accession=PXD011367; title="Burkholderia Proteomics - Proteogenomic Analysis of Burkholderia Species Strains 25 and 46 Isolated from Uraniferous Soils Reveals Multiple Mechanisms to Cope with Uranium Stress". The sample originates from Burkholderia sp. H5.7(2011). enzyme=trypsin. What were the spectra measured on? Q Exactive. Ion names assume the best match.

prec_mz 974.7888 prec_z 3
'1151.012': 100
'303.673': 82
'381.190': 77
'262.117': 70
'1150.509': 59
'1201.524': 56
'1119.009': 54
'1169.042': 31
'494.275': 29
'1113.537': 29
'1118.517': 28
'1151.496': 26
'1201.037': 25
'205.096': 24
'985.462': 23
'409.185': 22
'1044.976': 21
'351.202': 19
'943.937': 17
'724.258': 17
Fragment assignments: b2 at 205.10 | b3 at 262.12 | y3 at 351.20 | a4 at 381.19 | b4 at 409.19 | y9 at 985.46 | y21-CH4SO++ at 1118.52 | y21-CH4SO++ 13C at 1119.01 | y21++ at 1150.51 | y21++ 13C at 1151.01 | y22++ at 1201.04
Hits:
1. GFGFITPDEGGEDLFAHFSAITM[Oxidation]N[Deamidated]GFK (prob. 0.85)
Mods: oxidation on M23 and deamidation on N24; Calculated monoisotopic mass: 2921.3218 Da; Precursor mass error: +7.8 ppm; Intensity explained: 62%; Bonds covered: 7 of 26; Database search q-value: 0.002; Measured neutral mass: 2921.345 Da